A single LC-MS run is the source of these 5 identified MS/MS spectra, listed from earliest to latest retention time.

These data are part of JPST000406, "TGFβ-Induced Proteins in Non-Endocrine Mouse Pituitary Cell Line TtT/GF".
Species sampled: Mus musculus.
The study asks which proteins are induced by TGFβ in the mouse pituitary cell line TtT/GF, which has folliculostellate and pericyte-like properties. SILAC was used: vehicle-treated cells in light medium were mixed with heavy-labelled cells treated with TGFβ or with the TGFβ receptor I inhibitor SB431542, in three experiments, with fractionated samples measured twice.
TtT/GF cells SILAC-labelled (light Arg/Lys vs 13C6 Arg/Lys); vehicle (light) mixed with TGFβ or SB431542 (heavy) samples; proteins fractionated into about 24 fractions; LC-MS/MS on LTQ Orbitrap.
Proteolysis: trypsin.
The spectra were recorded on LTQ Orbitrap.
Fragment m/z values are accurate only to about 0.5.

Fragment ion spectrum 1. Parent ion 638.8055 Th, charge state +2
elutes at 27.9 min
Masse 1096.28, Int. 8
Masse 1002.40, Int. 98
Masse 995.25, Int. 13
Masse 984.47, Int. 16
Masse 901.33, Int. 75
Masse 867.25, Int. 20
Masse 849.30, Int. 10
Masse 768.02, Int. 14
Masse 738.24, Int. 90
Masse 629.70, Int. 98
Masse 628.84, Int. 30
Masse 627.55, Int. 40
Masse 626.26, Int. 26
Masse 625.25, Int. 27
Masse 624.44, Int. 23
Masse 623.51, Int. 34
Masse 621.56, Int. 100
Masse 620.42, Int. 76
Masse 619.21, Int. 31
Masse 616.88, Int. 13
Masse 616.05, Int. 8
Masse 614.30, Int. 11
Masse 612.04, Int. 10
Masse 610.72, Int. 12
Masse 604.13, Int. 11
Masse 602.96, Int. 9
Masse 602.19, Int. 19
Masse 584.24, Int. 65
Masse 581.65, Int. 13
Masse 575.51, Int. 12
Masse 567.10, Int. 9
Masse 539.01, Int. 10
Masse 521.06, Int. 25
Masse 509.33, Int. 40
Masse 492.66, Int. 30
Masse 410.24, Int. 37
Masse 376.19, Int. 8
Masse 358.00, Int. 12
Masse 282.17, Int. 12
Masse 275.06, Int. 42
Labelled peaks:
y2: 282.17
y3: 410.24
y4: 509.33
y6: 738.24
y7: 901.33
y8: 1002.40
y9^2: 581.65
b2: 275.06
b3: 376.19
b4: 539.01
b6: 768.02
b7: 867.25
b8: 995.25
b9: 1096.28
y8-H2O: 984.47
b3-H2O: 358.00
b4-H2O: 521.06
b7-H2O: 849.30
prec-H2O^2: 629.70
Sequence: NC(cam)TYTQVQTR(+6)
Estimated confidence: 99%
Chemical formula: C45[13C]6H83N17O19S
Bonds covered: 8 of 9
Measured neutral mass: 1275.596 Da

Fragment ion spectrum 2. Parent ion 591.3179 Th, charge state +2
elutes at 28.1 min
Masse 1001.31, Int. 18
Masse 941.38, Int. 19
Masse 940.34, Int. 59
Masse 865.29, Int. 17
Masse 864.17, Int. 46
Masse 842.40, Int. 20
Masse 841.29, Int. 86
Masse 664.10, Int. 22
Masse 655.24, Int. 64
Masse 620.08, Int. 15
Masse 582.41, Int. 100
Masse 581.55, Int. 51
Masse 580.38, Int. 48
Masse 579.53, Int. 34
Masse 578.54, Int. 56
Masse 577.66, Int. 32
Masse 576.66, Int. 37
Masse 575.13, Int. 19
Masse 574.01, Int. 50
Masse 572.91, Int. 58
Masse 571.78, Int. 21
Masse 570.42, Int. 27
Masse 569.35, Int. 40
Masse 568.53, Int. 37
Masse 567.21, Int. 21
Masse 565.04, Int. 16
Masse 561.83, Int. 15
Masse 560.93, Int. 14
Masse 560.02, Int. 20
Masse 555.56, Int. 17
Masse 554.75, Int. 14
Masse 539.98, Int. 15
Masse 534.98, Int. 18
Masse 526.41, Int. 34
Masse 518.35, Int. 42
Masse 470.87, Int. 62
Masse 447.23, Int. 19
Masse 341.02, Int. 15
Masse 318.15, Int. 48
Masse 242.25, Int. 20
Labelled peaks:
y2: 318.15
y3: 447.23
y4: 518.35
y5: 655.24
y6: 841.29
y7: 940.34
y7^2: 470.87
y8^2: 534.98
b2: 242.25
b3: 341.02
b5: 664.10
b7: 864.17
b8: 1001.31
prec-H2O^2: 582.41
y6 M+1: 842.40
b7 M+1: 865.29
y7 M+1: 941.38
Sequence: IQVWHAEHR(+6)
Estimated confidence: 99%
Chemical formula: C47[13C]6H78N18O13
Bonds covered: 8 of 8
Source protein: Ezrin (Ezr, P26040)
Measured neutral mass: 1180.621 Da

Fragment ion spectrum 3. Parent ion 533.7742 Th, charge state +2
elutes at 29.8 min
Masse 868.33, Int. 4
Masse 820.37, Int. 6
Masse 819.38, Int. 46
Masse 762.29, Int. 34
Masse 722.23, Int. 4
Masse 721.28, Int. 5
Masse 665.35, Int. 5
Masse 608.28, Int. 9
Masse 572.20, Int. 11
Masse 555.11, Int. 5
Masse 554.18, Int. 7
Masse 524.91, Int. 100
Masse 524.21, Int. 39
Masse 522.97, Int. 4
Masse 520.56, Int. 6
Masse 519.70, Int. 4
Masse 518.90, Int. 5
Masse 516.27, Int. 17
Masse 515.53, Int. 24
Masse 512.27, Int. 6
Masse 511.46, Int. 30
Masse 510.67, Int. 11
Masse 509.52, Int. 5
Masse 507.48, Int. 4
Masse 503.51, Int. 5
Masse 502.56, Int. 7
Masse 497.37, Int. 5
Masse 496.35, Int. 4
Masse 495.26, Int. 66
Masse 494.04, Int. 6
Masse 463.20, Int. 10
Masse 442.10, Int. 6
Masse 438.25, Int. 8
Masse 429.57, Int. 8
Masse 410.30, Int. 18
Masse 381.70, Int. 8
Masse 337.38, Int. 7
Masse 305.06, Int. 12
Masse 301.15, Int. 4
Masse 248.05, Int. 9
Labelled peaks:
y4: 438.25
y5: 495.26
y6: 608.28
y7: 665.35
y8: 762.29
y8^2: 381.70
y9: 819.38
y9^2: 410.30
b2: 248.05
b3: 305.06
b6: 572.20
b6-H2O: 554.18
b10-H2O: 868.33
prec-H2O^2: 524.91
y5 M+1: 496.35
y9 M+1: 820.37
Sequence: C(cam)SGPGLGTGVR(+6)
Estimated confidence: 99%
Chemical formula: C36[13C]6H73N15O15S
Bonds covered: 6 of 10
Source protein: Filamin-C (Flnc, Q8VHX6)
Measured neutral mass: 1065.534 Da

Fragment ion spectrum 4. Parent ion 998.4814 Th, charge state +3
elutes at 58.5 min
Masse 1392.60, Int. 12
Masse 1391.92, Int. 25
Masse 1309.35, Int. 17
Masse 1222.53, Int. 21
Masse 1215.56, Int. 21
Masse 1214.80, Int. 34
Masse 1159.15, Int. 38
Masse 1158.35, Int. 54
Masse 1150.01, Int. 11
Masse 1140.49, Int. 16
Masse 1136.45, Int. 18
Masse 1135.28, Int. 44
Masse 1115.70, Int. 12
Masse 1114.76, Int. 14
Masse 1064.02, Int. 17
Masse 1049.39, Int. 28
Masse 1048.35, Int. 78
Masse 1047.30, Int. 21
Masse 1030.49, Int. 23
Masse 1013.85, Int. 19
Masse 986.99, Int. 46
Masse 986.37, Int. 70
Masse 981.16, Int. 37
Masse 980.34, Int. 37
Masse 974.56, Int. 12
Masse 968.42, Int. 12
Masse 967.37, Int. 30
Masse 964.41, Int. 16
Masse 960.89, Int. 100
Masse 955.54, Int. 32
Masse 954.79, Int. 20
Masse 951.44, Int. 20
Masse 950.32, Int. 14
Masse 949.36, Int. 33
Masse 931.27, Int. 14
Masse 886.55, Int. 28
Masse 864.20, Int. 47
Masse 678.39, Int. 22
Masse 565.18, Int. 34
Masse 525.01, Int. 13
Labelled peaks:
y8: 864.20
y9: 951.44
y10: 1048.35
y11: 1135.28
y21^2: 1013.85
y23^2: 1114.76
y24^2: 1158.35
y29^2: 1391.92
y30^3: 960.89
b7: 678.39
b10: 967.37
y10-H2O: 1030.49
b10-H2O: 949.36
b21-H2O^2: 964.41
y5 or b6: 565.18
b19^2 or y18^2: 886.55
y25^2 or b26^2: 1214.80
b13 or y12: 1222.53
y13 or b28^2: 1309.35
b10-H2O M+1: 950.32
b10 M+1: 968.42
y10 M+1: 1049.39
y11 M+1: 1136.45
Sequence: LPGPSLISTTPASSSSSNSSSPSPSDTSSHK(+6)
Estimated confidence: 90%
Chemical formula: C116[13C]6H199N35O52
Bonds covered: 9 of 30
Source protein: Smoothelin (Smtn, Q921U8)
Measured neutral mass: 2992.422 Da

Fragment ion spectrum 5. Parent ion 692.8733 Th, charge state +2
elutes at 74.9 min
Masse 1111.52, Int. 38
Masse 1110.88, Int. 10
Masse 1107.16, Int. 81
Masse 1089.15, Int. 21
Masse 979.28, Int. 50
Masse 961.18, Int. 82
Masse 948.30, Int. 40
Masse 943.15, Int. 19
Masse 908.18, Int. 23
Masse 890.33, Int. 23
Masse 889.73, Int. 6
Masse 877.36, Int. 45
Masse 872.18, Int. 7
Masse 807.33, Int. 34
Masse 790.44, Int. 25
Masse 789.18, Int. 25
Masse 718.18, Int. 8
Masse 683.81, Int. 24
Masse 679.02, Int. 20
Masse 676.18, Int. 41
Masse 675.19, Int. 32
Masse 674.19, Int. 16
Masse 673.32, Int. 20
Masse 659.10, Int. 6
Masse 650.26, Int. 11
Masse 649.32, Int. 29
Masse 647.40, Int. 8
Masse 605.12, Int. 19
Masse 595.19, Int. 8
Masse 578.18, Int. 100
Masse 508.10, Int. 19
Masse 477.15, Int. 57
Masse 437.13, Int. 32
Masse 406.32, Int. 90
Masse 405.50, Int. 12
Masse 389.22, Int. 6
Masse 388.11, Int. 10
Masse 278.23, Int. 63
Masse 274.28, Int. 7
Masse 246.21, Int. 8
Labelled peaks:
y2: 278.23
y3: 406.32
y4: 477.15
y5: 578.18
y7: 790.44
y8: 877.36
y9: 948.30
y10: 1111.52
b2: 274.28
b3: 437.13
b4: 508.10
b5: 595.19
b7: 807.33
b8: 908.18
b9: 979.28
y3-H2O: 388.11
y6-H2O: 673.32
b6-H2O: 676.18
b7-H2O: 789.18
b8-H2O: 890.33
prec-H2O^2: 683.81
Sequence: C(cam)LYASVLTAQPR(+6)
Estimated confidence: 99%
Chemical formula: C54[13C]6H99N17O18S
Bonds covered: 8 of 11
Source protein: Elongation factor 2 (Eef2, P58252)
Measured neutral mass: 1383.732 Da